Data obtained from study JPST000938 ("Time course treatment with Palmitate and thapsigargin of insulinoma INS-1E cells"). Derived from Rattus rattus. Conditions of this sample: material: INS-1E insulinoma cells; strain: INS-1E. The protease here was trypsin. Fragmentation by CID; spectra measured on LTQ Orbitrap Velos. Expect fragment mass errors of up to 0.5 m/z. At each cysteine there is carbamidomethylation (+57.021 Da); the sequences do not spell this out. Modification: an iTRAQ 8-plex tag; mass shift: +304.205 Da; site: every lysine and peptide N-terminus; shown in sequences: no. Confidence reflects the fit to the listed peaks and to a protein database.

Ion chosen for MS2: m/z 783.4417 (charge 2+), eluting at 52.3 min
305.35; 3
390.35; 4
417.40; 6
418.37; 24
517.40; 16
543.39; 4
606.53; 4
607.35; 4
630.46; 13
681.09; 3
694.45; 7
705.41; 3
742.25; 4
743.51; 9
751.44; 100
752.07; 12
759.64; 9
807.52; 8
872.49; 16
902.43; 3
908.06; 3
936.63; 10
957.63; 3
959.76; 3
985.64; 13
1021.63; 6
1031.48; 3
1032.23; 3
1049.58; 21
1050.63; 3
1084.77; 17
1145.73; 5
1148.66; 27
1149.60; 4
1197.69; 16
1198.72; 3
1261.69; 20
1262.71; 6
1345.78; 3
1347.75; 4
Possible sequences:
* LVLELSGEM[+15.9949]VR (confidence 0.99)
PTMs: oxidation on M9; Elemental formula: C61[13C]7H120N17[15N]O21S; Calculated mass: 1564.8801 Da; Cleavages seen: 7 of 10; Observed mass: 1564.869 Da; Residues the ladder does not order: G7-E8, M9-R11
Peak labels: 1148.66 y(10); 418.37 b(1); 1049.58 y(9); 872.49 b(5); 517.40 b(2); 630.46 b(3); 936.63 y(8); 759.64 b(4); 807.52 y(7); 694.45 y(6); 1145.73 b(8); 390.35 a(1); 607.35 y(5); 1149.60 y(10) iso1; 1050.63 y(9) iso1; 959.76 b(6)